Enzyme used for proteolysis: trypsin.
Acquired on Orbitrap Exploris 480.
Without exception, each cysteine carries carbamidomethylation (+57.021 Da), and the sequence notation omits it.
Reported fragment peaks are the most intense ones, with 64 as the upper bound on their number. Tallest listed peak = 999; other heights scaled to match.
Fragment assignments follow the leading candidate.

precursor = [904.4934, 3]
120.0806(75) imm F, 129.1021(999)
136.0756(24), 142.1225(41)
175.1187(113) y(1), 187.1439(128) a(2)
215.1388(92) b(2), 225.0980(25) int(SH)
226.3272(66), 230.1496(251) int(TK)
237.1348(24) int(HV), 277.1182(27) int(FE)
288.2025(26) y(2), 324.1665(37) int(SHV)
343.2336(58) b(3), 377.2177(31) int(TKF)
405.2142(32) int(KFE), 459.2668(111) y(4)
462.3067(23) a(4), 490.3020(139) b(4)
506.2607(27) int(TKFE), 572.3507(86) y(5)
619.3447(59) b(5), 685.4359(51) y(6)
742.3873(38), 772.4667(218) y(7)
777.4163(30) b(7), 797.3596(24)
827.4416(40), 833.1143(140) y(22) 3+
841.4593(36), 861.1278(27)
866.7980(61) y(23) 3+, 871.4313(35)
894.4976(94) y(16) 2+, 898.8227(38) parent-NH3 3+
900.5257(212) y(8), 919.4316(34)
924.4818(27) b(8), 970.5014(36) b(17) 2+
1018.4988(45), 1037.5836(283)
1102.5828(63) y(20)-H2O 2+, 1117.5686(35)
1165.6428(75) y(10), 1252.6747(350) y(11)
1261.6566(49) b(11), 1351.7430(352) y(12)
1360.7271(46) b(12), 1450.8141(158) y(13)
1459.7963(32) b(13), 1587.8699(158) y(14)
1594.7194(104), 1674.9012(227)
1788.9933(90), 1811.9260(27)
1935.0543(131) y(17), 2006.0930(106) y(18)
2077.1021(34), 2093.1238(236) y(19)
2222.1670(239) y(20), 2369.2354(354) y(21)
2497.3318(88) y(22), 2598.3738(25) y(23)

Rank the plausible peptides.
ITKFESAFLSHVVSQHQSLLGNIR
Confidence: very strong, 99%
Alternative assignments: none